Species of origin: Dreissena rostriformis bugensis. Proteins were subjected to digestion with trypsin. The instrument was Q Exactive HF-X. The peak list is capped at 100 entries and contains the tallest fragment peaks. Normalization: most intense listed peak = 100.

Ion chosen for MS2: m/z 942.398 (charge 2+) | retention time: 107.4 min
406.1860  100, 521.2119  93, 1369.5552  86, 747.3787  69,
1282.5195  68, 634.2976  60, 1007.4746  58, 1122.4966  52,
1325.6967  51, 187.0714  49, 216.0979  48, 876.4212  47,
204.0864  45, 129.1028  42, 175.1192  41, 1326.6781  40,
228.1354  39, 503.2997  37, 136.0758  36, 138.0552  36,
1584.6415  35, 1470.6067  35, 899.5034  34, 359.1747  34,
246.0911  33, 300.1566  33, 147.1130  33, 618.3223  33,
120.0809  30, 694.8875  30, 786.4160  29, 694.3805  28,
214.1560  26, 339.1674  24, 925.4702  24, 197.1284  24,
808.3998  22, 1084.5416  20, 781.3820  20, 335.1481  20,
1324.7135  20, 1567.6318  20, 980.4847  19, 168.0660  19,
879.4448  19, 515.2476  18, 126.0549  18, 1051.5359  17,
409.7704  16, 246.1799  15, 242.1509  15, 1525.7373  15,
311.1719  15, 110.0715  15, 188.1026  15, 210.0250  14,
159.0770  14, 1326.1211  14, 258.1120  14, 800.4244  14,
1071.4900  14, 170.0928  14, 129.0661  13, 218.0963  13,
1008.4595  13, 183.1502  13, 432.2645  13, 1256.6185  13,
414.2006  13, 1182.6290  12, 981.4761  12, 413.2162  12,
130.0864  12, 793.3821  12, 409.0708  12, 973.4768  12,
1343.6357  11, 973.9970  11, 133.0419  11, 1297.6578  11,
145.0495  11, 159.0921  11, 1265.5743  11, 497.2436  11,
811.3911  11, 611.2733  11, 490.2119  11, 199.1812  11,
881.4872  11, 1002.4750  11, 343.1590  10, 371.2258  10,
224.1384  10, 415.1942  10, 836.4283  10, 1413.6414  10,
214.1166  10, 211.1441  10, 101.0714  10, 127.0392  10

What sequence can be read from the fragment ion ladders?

In neutral form, the 2+ precursor at m/z 942.398 has a mass of 1882.781 Da.

y series, C-terminal residue first, counted from water plus a proton (19.018):
y1 175.1192: +156.1014 = R
y2 335.1481: +160.0289 = C(+57.02)
y3 406.1860: +71.0379 = A
y4 521.2119: +115.0259 = D
y5 634.2976: +113.0857 = L/I
y6 747.3787: +113.0811 = L/I
y7 876.4212: +129.0425 = E
y8 1007.4746: +131.0534 = M
y9 1122.4966: +115.0220 = D
y10 1282.5195: +160.0229 = C(+57.02)
y11 1369.5552: +87.0357 = S
y12 1470.6067: +101.0515 = T
y13 1584.6415: +114.0348 = N
Difference between MH+ and the last y ion: 299.15 = a gap that could be L/I + W

Series: b; read from: N-terminus; start: a proton (1.007):
b ion 187.0714: +186.0641 = a gap that could be W, or A + D, or E + G
b ion 300.1566: +113.0852 = L/I
b ion 414.2006: +114.0440 = N
b ion 515.2476: +101.0470 = T

Result: [gap 186.0641]LNTSC(cam)DMELLDAC(cam)R, incomplete where a mass is shown. Mass does not tell L from I, so L stands for either.

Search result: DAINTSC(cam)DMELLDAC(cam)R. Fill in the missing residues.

- DA: calculated 186.064, observed 186.0641
The whole peptide comes to 1882.786 Da, against 1882.781 measured.

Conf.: confident
Assignments: {"y3": 406.1860, "y4": 521.2119, "y11": 1369.5552, "y6": 747.3787, "y10": 1282.5195, "y5": 634.2976, "y8": 1007.4746, "y9": 1122.4966, "b2": 187.0714, "y7": 876.4212, "y1": 175.1192, "y13": 1584.6415, "y12": 1470.6067, "b3": 300.1566, "y2": 335.1481, "y13-17": 1567.6318, "b5": 515.2476, "a2": 159.0770, "b4": 414.2006, "imm(C(cam))": 133.0419, "b5-18": 497.2436}